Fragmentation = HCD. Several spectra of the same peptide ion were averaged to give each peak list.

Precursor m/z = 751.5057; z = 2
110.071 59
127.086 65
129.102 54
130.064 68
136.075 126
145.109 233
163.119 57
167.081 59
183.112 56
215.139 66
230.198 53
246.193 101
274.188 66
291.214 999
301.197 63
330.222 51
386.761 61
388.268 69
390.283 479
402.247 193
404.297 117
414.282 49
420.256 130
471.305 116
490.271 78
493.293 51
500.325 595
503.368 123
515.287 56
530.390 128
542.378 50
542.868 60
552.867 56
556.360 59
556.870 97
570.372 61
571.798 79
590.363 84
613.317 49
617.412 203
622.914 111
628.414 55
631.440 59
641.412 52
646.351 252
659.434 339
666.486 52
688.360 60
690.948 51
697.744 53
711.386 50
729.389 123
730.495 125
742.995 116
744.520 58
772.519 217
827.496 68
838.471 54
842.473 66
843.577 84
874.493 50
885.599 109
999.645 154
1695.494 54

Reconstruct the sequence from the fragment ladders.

Converting the precursor at m/z 751.5057 (2+) to neutral mass gives 1500.997 Da.

y ladder, starting at 19.018 for water plus a proton, read from the C-terminus:
y1 291.214: +272.196 = K(+144.10)
y2 390.283: +99.069 = V
y3 503.368: +113.085 = L/I
y4 617.412: +114.044 = N
y5 730.495: +113.083 = L/I
y6 843.577: +113.082 = L/I
The whole peptide (MH+) lies 658.43 above the last y ion, matching residues not identified by this step

The b-ion series, read from the N-terminus, with a start of 1.007 (one proton):
b2 530.390: +529.383 = possibly K(+144.10) + L/I, after taking off the terminal +144.10
b3 659.434: +129.044 = E
b4 772.519: +113.085 = L/I
b5 885.599: +113.080 = L/I
b6 999.645: +114.046 = N
Last b ion to MH+ minus water: 484.35 = residues not identified by this step

Partial sequence: [gap 529.383]ELLNLVK[+144.1021]. L = Leu or Ile.

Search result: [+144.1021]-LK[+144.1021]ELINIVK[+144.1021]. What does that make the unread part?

529.383: [+144.1021]-LK[+144.1021], 529.383 by calculation
Calculated mass 1500.997 Da; observed 1500.997 Da.

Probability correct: 99%
Fragment assignments: y1 (291.214) | y2 (390.283) | y3 (503.368) | y4 (617.412) | y5 (730.495) | y6 (843.577) | y8^2 (622.914) | b2 (530.390) | b3 (659.434) | b4 (772.519) | b4^2 (386.761) | b5 (885.599) | b6 (999.645) | b6^2 (500.325) | b7^2 (556.870) | y1-17 (274.188) | a1 (230.198) | a3 (631.440) | a4 (744.520) | precursor-17^2 (742.995) | internal-K[+144.1021]E (402.247) | internal-K[+144.1021]ELI (628.414) | intact tag (145.109)